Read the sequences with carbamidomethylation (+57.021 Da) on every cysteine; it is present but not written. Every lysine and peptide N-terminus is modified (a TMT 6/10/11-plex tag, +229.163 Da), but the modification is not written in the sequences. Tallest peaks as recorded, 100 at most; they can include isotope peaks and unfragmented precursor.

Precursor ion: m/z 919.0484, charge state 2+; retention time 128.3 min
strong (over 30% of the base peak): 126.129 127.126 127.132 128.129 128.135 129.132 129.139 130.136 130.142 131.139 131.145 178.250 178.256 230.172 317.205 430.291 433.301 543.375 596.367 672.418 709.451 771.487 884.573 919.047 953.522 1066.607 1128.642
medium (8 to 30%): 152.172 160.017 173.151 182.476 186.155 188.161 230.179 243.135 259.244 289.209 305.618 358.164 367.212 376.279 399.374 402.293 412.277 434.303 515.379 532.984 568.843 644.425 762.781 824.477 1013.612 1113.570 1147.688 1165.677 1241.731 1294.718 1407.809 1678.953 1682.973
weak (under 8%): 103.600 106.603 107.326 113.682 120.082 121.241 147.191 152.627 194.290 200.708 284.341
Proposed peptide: SLLEVLEDIYGK (0.99)
PTMs: only the fixed ones
Formula: C79[13C]8H143N15[15N]2O25
Monoisotopic mass: 1836.0650 Da
Explained intensity: 81%
Bond coverage: 11 of 11
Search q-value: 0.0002
Precursor neutral mass: 1836.082 Da
Matched peaks:
126.129	reporter
127.126	reporter
127.132	reporter
128.129	reporter
128.135	reporter
129.132	reporter
129.139	reporter
130.136	reporter
130.142	reporter
131.139	reporter
131.145	reporter
230.172	cleaved tag
243.135	internal LE
289.209	a1
317.205	b1
358.164	internal LED
376.279	y1
402.293	a2
412.277	b2-H2O
430.291	b2
433.301	y2
434.303	y2+i
515.379	a3
543.375	b3
596.367	y3
644.425	a4
672.418	b4
709.451	y4
771.487	b5
824.477	y5
884.573	b6
919.047	p²⁺
953.522	y6
1013.612	b7
1066.607	y7
1128.642	b8
1165.677	y8
1241.731	b9
1294.718	y9
1407.809	y10

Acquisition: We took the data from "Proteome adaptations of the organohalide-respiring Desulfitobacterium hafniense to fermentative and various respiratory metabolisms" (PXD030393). The sample comes from Desulfitobacterium hafniense DCB-2. For digestion, trypsin was used. MS instrument: Orbitrap Fusion Lumos | fragmentation: HCD.